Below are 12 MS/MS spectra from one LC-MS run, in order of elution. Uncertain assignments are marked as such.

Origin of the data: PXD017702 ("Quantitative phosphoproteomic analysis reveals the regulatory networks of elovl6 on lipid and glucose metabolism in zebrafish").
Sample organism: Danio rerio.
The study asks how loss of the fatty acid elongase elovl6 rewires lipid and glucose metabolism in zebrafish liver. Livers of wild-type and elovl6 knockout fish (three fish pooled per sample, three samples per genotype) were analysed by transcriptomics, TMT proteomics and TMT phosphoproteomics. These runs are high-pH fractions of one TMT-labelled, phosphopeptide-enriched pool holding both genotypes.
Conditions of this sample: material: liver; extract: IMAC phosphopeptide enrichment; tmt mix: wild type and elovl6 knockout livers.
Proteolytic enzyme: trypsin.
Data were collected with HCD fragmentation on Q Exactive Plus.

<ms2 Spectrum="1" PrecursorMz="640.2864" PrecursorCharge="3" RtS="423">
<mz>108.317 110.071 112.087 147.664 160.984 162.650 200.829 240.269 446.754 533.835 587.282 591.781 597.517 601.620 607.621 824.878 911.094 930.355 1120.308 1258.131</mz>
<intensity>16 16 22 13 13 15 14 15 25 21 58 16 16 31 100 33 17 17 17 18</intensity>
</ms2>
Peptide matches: unknown
Measured neutral mass: 1917.837 Da

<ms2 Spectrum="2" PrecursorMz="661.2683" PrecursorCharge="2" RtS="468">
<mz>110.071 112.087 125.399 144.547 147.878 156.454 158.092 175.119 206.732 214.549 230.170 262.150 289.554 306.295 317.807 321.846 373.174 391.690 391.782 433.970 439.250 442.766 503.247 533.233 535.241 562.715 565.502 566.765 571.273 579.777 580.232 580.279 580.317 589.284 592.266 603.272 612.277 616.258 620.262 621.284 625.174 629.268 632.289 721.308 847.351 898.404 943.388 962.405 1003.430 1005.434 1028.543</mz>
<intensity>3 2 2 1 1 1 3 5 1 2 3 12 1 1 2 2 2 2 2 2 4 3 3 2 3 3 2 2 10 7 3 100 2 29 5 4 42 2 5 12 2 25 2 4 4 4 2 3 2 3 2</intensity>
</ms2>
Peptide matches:
* (tmt)-M(ox)GS(ph)EGGSESR - 0.95
Theoretical neutral mass: 1320.5220 Da; Precursor mass error: +0.0 ppm; Explained intensity: 33%; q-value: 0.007; Protein match: LPS-responsive vesicle-trafficking, beach and anchor-containing (lrba, A0ACD6B7R2); Position in protein: 914-923; Measured neutral mass: 1320.522 Da
Annotated peaks: y1 at 175.119, y2 at 262.150, y5 at 535.241, y6 at 592.266, y7 at 721.308, y1-NH3 at 158.092, y9-H3PO4 at 847.351, b3-H3PO4 at 503.247, b4-H3PO4 at 632.289, b8-H3PO4 at 962.405, precursor-H3PO4++ at 612.277, precursor-CH4SO++ at 629.268, immonium R-NH3 at 112.087, tag ion at 230.170

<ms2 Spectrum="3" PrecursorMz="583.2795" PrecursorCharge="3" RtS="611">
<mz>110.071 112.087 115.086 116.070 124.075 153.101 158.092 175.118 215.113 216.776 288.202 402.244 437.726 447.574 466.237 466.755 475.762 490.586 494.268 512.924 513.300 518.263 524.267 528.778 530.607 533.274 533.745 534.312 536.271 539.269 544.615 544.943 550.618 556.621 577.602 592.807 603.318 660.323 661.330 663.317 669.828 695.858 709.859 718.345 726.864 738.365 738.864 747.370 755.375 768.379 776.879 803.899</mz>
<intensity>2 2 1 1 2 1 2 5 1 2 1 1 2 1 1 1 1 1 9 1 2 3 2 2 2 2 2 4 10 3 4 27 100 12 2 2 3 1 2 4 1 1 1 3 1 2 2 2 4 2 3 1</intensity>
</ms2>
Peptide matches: unknown
Measured neutral mass: 1746.817 Da

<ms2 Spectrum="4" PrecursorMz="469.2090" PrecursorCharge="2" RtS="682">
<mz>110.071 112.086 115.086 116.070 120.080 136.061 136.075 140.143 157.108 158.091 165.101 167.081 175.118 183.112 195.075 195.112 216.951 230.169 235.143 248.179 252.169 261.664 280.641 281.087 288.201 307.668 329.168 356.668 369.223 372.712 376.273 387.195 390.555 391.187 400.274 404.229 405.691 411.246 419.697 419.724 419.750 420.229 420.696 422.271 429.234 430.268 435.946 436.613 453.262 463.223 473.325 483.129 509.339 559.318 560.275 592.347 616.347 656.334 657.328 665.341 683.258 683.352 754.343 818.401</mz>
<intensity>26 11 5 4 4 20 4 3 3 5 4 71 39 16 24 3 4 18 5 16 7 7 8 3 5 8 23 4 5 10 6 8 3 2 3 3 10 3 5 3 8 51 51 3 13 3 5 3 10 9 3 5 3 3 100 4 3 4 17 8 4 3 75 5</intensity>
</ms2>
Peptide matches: unidentified
Measured neutral mass: 936.403 Da

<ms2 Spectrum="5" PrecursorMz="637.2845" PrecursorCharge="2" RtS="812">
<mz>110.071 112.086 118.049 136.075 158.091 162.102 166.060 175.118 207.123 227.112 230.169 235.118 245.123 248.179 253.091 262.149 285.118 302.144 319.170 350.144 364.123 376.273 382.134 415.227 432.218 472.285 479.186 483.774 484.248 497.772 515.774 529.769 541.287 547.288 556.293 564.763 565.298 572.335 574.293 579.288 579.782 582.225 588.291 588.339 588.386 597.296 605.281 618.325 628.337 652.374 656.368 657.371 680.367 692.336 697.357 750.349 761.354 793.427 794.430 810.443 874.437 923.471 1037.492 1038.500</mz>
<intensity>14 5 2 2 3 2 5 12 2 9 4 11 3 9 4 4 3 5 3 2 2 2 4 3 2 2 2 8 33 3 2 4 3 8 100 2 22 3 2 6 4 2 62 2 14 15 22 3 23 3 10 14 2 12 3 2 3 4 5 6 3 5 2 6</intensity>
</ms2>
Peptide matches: unknown
Measured neutral mass: 1272.554 Da

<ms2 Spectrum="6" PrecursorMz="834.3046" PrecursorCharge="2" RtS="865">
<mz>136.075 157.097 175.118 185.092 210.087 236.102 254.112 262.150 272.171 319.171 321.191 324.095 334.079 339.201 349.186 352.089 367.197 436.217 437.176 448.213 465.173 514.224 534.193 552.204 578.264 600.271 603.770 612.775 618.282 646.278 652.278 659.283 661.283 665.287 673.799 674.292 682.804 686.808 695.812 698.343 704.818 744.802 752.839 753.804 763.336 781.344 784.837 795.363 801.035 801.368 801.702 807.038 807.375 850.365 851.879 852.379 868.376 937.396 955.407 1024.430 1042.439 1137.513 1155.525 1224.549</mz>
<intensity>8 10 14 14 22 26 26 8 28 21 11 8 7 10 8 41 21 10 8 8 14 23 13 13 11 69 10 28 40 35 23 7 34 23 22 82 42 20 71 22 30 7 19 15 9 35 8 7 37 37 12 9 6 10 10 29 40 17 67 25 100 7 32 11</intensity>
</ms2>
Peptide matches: unidentified
Measured neutral mass: 1666.595 Da

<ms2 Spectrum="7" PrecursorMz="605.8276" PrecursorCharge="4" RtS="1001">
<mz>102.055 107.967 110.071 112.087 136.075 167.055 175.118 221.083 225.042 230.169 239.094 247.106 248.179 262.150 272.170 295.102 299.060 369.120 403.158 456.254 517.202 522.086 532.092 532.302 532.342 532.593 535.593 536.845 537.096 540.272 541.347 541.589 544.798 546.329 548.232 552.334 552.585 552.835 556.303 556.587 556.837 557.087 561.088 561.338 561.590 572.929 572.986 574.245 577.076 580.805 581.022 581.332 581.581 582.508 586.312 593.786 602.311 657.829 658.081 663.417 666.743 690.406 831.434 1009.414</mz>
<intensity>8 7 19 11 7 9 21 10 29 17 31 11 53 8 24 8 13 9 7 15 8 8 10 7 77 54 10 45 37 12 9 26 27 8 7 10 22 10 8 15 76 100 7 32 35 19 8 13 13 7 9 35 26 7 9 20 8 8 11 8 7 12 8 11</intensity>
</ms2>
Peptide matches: unidentified
Measured neutral mass: 2419.281 Da

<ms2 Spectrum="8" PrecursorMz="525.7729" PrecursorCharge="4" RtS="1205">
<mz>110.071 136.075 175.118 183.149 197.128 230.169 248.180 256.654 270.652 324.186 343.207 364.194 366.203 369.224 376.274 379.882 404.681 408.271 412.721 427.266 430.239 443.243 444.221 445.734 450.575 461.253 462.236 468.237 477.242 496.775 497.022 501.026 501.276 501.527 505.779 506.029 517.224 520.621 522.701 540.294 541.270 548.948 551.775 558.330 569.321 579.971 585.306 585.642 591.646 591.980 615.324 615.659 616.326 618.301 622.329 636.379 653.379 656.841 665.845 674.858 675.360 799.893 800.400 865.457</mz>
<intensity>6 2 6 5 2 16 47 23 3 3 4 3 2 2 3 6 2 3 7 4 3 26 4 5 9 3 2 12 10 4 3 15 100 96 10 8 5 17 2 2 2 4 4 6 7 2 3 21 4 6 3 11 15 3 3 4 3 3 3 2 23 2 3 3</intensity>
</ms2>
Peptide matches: no peptide assigned
Measured neutral mass: 2099.062 Da

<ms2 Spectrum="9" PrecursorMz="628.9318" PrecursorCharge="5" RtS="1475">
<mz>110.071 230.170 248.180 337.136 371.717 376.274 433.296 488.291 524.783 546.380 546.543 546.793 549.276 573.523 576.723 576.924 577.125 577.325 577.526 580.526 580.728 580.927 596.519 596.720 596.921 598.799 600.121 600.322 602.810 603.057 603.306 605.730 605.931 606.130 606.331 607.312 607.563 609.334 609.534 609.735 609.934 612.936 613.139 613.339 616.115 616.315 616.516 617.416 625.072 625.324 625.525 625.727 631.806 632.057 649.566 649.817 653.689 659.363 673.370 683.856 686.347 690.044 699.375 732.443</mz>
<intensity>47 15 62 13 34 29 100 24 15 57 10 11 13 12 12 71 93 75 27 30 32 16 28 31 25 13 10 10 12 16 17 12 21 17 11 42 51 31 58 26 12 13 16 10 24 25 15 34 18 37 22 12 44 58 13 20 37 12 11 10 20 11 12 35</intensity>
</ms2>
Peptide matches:
* (tmt)-K(tmt)GRPERPNS(ph)GYFEHSQDALGK(tmt) - 0.50
* (tmt)-K(tmt)GRPERPNSGYFEHS(ph)QDALGK(tmt) - 0.35
* (tmt)-K(tmt)GRPERPNSGY(ph)FEHSQDALGK(tmt) - 0.05
Protein match: Tudor domain-containing protein 3 (tdrd3, Q6NYG6); Position in protein: 546-566; Measured neutral mass: 3139.623 Da
Annotated peaks (best match): y1 at 376.274, y2 at 433.296, y3 at 546.380, y4 at 617.416, y5 at 732.443, b13+++ at 686.347, precursor-H3PO4^5 at 609.334, precursor-H2O^5 at 625.324, precursor-NH3^5 at 625.525, immonium H at 110.071, tag ion at 230.170, precursor-H3PO4^5 M+1 at 609.534, precursor-H3PO4^5 M+2 at 609.735, precursor-H3PO4^5 M+3 at 609.934, precursor-NH3^5 M+1 at 625.727

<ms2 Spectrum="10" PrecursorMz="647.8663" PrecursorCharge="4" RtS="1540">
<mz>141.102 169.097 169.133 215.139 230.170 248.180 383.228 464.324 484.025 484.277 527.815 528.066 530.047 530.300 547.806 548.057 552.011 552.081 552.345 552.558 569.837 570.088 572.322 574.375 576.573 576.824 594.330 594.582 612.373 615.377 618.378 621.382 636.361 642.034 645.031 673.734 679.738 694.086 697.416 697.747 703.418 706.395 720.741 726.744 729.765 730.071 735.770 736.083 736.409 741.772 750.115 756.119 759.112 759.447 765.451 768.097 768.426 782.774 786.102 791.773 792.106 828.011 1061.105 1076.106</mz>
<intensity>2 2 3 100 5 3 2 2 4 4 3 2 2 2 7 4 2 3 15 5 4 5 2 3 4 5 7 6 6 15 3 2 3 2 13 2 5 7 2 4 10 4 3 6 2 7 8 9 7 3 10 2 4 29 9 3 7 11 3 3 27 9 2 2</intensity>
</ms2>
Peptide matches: unassigned
Measured neutral mass: 2587.436 Da

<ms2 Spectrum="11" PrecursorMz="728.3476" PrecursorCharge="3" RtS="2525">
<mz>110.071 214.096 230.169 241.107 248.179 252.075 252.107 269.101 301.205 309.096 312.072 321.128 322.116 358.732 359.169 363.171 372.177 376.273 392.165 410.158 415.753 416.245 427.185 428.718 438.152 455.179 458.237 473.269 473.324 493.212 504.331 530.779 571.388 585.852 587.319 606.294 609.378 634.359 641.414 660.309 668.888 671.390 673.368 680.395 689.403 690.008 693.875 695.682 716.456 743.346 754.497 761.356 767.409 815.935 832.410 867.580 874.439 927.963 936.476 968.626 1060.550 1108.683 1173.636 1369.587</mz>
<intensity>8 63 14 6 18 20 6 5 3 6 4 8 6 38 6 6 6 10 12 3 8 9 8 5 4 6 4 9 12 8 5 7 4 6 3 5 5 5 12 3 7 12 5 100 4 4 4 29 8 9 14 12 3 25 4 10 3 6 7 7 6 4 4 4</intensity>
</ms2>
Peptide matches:
* (ac)-T(ph)EEAVC(cam)VVIC(cam)K(tmt)S(ph)K(tmt) - 0.25
Measured neutral mass: 2182.021 Da
Annotated peaks: y1 at 376.273, y4 at 1060.550, y4++ at 530.779, y5 at 1173.636, y5++ at 587.319, y9++ at 815.935, precursor-H3PO4+++ at 695.682, tag ion at 230.169

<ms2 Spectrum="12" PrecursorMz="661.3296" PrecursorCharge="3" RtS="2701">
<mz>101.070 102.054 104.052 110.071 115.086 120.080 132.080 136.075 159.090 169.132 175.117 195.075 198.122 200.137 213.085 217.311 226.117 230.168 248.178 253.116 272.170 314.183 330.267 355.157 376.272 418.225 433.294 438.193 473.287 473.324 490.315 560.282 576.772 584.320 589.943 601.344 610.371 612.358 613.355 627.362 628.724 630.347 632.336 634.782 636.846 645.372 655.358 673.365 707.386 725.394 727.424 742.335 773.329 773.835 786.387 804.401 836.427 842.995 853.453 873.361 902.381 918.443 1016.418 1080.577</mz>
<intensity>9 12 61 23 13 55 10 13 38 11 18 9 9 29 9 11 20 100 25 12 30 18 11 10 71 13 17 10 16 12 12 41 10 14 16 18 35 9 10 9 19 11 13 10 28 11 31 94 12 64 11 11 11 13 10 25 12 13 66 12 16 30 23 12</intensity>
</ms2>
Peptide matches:
* (tmt)-SSSS(ph)LMNIQDK(tmt)FS - 0.50
* (tmt)-SSS(ph)SLMNIQDK(tmt)FS - 0.30
* (tmt)-SS(ph)SSLMNIQDK(tmt)FS - 0.15
Protein match: Osteopetrosis-associated transmembrane protein 1 precursor (ostm1, A0AB13A3U1); Position in protein: 289-301; Measured neutral mass: 1980.967 Da
Annotated peaks (best match): y2 at 253.116, y3 at 610.371, y4 at 725.394, y5 at 853.453, y7 at 1080.577, b6 at 902.381, b7 at 1016.418, y4-H2O at 707.386, y5-NH3 at 836.427, y5-H2O++ at 418.225, b4-H3PO4 at 560.282, b5-H3PO4 at 673.365, b6-H3PO4 at 804.401, b7-H3PO4 at 918.443, int QDK(tmt) at 601.344, immonium Q at 101.070, immonium M at 104.052, immonium F at 120.080, tag ion at 230.168